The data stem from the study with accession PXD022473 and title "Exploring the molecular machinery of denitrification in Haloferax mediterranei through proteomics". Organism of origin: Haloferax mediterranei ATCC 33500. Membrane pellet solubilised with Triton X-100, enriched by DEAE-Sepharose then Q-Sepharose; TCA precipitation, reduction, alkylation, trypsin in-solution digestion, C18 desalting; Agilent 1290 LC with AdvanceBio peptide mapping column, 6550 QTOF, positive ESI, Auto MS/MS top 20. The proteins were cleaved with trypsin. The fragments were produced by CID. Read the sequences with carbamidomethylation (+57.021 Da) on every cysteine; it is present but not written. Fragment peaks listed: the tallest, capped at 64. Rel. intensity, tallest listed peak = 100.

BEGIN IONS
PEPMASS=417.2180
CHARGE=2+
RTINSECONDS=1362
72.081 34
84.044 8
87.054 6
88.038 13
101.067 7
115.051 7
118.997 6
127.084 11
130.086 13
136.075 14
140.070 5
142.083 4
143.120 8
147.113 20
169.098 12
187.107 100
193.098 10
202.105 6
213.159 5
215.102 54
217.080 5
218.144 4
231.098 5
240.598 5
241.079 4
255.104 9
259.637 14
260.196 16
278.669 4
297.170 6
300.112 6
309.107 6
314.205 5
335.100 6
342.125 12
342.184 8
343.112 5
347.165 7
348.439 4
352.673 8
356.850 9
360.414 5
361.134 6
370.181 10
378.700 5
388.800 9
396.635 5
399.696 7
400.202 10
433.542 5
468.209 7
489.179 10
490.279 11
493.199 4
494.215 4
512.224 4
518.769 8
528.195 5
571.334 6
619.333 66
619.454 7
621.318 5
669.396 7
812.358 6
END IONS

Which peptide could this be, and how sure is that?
{"DVEETLK": 0.90}

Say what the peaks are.
72.081 = imm(V), 84.044 = imm(E-H2O), 88.038 = a1, 130.086 = y1-NH3, 147.113 = y1, 187.107 = a2, 215.102 = b2, 231.098 = internal ET, 260.196 = y2, 619.333 = y5

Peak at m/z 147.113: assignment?
The peak at m/z 147.113 is y1: the last residue (K), charge 1+.

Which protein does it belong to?
Type I phosphodiesterase/nucleotide pyrophosphatase (HFX_1586, I3R4Y2), residues 505 to 511.

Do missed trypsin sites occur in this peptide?
No.

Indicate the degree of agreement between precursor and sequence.
m/z (calc) = 417.2162; error = +4.4 ppm.